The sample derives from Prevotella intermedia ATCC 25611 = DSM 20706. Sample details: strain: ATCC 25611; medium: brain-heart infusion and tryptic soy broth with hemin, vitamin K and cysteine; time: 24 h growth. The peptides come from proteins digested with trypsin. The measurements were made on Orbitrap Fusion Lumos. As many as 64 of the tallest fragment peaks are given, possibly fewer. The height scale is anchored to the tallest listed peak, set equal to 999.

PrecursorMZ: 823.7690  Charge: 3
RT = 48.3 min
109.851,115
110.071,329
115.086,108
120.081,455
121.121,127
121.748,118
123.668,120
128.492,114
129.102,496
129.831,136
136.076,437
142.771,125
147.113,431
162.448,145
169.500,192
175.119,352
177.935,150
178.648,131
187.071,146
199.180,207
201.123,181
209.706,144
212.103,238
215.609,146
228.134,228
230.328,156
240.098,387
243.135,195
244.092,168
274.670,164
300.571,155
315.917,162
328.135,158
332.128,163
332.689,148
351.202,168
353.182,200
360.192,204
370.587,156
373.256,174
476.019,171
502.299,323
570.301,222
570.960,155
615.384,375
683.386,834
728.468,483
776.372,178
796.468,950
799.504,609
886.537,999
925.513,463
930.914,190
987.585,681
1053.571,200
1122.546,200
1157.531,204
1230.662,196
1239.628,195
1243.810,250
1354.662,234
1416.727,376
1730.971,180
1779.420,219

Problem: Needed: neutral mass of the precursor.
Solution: 2468.285 Da; that is (m/z − 1.00728) times 3.

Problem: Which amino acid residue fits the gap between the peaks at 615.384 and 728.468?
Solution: The residue matching the gap of 113.084 is leucine or isoleucine (L/I), residue mass 113.084.

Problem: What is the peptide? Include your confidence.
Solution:
1. QRVDALIEQGEDQTSAIIEVVR, almost certain

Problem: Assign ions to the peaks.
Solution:
175.12,y(1)+
187.07,internal-DA
243.14,internal-IE
244.09,internal-DQ
373.26,y(3)+
502.30,y(4)+
570.30,b(5)+
615.38,y(5)+
683.39,b(6)+
728.47,y(6)+
796.47,b(7)+
799.50,y(7)+
886.54,y(8)+
925.51,b(8)+
987.59,y(9)+
1053.57,b(9)+
1230.66,y(11)+
1239.63,b(11)+
1354.66,b(12)+
1416.73,y(13)+

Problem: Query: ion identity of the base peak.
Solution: m/z 886.537 is assigned as y(8)+, that is, the last 8 residues (SAIIEVVR), charge 1+.

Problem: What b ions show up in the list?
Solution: b5, b6, b7, b8, b9, b11 and b12.

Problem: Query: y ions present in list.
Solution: y1, y3, y4, y5, y6, y7, y8, y9, y11 and y13.